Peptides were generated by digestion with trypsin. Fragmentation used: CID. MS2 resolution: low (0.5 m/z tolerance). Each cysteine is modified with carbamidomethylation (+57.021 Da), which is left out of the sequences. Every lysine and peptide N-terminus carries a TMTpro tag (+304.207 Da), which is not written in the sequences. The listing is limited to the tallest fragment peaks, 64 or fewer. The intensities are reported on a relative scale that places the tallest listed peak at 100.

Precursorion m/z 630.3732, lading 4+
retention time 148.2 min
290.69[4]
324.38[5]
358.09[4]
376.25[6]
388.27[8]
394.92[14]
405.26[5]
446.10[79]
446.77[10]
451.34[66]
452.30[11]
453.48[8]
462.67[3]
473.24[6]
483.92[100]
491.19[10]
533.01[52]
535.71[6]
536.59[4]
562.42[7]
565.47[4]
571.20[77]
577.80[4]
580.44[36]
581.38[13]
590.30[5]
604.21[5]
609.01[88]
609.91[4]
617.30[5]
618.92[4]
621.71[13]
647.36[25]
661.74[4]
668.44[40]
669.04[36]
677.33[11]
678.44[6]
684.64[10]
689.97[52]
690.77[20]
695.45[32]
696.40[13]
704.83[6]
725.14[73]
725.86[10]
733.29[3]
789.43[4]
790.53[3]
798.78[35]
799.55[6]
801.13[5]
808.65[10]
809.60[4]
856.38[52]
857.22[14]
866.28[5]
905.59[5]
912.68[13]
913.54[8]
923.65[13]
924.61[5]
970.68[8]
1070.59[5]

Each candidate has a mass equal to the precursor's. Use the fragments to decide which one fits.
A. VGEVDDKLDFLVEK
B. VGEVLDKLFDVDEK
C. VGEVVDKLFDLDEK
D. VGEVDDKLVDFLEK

Option C: VGEVVDKLFDLDEK. Matched ions (b and y): 6 for A, 7 for B, 17 for C and 6 for D.

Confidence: firm
Peak labels: 376.25 is a1; 394.92 is b5^2; 451.34 is y1; 452.30 is y1+i; 580.44 is y2; 581.38 is y2+i; 590.30 is b3; 668.44 is b7^2; 677.33 is y3-H2O; 695.45 is y3; 696.40 is y3+i; 725.14 is b8^2; 798.78 is b9^2; 808.65 is y4 or y8^2; 856.38 is b10^2; 866.28 is y9^2; 905.59 is y5-H2O; 912.68 is b11^2; 923.65 is y5; 924.61 is y5+i; 1070.59 is y6